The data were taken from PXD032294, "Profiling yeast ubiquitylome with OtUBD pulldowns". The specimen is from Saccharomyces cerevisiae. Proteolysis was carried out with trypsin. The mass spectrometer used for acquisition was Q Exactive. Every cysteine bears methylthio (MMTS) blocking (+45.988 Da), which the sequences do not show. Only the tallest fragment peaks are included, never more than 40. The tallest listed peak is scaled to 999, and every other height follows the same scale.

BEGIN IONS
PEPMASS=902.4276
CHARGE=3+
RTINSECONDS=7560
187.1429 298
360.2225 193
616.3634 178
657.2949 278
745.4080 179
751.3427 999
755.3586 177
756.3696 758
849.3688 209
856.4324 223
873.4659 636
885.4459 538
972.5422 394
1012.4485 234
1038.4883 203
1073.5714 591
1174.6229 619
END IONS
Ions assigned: 187.1429 -> y3(2+), 616.3634 -> y5, 657.2949 -> b11(2+), 745.4080 -> y6, 849.3688 -> b7, 856.4324 -> y7-NH3, 873.4659 -> y7, 972.5422 -> y8, 1012.4485 -> b8, 1073.5714 -> y9, 1174.6229 -> y10
Sequences that fit:
- KDENQFSYVDSSMTTVQENELLK, 0.90
Modifications: none | Bonds covered: 10 of 22 | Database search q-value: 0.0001 | Protein's organism: Saccharomyces cerevisiae | Neutral mass: 2704.261 Da | Stretches of unproven order: K1-S7, V9-S11, S12-M13, N19-E20, L21-K23